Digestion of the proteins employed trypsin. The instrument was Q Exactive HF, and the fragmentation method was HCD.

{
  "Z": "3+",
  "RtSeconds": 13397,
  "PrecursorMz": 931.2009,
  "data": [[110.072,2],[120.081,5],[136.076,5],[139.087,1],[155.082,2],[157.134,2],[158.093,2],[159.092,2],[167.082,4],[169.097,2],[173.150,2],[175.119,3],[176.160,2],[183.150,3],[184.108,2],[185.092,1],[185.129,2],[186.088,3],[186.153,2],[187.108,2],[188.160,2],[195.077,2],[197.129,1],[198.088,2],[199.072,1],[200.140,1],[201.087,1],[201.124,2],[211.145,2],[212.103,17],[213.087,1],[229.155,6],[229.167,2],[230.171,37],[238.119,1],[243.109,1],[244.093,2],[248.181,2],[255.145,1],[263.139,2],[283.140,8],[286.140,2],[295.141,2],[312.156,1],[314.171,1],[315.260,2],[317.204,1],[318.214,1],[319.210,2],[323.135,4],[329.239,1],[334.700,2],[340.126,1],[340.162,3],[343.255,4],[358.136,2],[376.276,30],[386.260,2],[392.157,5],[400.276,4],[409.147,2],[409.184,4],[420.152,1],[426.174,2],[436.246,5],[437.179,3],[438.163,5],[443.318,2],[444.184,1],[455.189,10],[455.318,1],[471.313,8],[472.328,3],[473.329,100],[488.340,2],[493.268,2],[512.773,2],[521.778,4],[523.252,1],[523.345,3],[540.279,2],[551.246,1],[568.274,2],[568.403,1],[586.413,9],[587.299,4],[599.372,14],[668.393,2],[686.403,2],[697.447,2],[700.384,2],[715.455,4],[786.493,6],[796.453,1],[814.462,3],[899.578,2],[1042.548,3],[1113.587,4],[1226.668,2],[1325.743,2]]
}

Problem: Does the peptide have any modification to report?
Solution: Modified: yes (a TMT 6/10/11-plex tag on the N-terminus and a TMT 6/10/11-plex tag on K25).

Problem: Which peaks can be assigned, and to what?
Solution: y1 at 376.276, y2 at 473.329, y3 at 586.413, y4 at 715.455, y5 at 786.493, y6 at 899.578, b1 at 343.255, b2 at 400.276, b3 at 471.313, b4 at 599.372, b5 at 686.403, b6 at 814.462, b10 at 1042.548, b11 at 1113.587, b12 at 1226.668, b13 at 1325.743, y2-18 at 455.318, y3-18 at 568.403, y4-18 at 697.447, b5-18 at 668.393, b6-18 at 796.453, a1 at 315.260, a3 at 443.318, internal AI-28 at 157.134, internal QG-28 at 158.093, internal LP-28 at 183.150, internal PN-28 at 184.108, internal AI at 185.129, internal QG at 186.088, internal VP at 197.129, internal AE at 201.087, internal LP at 211.145, internal PN at 212.103, internal QGG at 243.109, internal AGD at 244.093, internal PNA at 283.140, internal GDL at 286.140, internal LAE at 314.171, internal PNAG at 340.162, internal NAGD at 358.136, internal PNAGD at 455.189, internal PNAGDL at 568.274, tag ion at 230.171

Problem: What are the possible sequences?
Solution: (+229.16)-LGAQSQGGGGAIVPNAGDLLAELPK(+229.16) - 99%

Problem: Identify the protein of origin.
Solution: Uncharacterized protein (EHUX00137_LOCUS7783, A0A7S3W520), residues 314 to 338; the same sequence is also encoded elsewhere (other genes: 2).

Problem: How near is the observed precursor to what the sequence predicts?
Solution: The error is +5.8 ppm, given a calculated m/z of 931.1955.

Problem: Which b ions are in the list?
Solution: b1, b2, b3, b4, b5, b6, b10, b11, b12 and b13.

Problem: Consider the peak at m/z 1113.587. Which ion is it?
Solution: The identity of the m/z 1113.587 peak is b11: the first 11 residues (LGAQSQGGGGA), charge 1+.